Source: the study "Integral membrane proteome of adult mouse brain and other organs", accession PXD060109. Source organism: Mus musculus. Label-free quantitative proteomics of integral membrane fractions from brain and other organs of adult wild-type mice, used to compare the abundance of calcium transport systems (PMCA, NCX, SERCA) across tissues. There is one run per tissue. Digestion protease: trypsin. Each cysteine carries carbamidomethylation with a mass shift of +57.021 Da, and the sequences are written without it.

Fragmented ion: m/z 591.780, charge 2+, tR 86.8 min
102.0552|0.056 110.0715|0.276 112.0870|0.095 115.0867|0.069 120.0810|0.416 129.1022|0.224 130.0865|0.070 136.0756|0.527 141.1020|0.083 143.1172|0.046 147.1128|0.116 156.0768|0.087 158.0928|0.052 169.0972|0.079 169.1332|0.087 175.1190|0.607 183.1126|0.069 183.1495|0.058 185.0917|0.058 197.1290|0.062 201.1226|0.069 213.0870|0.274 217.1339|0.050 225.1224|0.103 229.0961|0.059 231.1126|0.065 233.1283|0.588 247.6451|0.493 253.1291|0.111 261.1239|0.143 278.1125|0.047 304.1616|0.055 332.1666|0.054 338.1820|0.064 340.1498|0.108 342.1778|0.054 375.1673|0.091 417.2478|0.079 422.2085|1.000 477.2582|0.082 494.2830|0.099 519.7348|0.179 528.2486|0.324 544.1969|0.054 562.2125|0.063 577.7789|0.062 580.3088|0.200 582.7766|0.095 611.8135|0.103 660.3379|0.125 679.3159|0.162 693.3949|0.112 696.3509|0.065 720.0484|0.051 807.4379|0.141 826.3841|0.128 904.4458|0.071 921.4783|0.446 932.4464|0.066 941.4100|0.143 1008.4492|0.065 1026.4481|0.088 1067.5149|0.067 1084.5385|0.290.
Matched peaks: 112.09 [imm R-NH3], 120.08 [imm F], 136.08 [imm Y], 158.09 [y(1)-NH3], 175.12 [y(1)], 185.09 [int. PD-CO], 197.13 [a(2)], 213.09 [int. PD], 225.12 [b(2)], 340.15 [b(3)], 422.21 [y(6)^2], 477.26 [y(3)-NH3], 494.28 [y(3)], 519.73 [y(8)-NH3^2], 528.25 [y(8)^2], 562.21 [int. PDFSD], 582.78 [p-H2O^2], 679.32 [y(5)-NH3], 826.38 [y(6)-NH3], 941.41 [y(7)-NH3], 1008.45 [b(8)]
Interpretation: (fo)-VPDFSDYRR (85%)
Mods: formylation on the N-terminus
Chemical formula: C52H75N15O17
Calculated mass: 1181.5465 Da
Precursor neutral mass: 1181.545 Da